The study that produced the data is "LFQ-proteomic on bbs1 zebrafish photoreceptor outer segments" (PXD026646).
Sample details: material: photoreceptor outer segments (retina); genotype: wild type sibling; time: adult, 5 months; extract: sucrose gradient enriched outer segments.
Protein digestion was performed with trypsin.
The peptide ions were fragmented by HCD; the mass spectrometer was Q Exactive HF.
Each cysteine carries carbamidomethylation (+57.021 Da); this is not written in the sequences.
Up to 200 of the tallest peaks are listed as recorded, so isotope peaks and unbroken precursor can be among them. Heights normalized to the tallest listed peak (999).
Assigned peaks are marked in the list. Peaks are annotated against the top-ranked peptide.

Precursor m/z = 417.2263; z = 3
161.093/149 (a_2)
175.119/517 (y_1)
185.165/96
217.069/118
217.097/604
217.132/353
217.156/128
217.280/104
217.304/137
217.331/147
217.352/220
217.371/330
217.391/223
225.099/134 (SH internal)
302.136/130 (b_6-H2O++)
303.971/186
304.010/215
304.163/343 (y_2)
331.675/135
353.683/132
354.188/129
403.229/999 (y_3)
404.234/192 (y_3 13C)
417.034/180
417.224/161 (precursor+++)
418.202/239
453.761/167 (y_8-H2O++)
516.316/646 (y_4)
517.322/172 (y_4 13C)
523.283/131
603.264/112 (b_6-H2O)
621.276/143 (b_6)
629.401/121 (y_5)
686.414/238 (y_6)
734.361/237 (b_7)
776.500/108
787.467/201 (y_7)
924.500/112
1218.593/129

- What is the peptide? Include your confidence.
  #1 TSHHTGLIVER (99%)

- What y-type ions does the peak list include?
  y1, y2, y3, y4, y5, y6 and y7.

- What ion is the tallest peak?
  For m/z 403.229, the assignment is y_3: the last 3 residues (VER), charge 1+.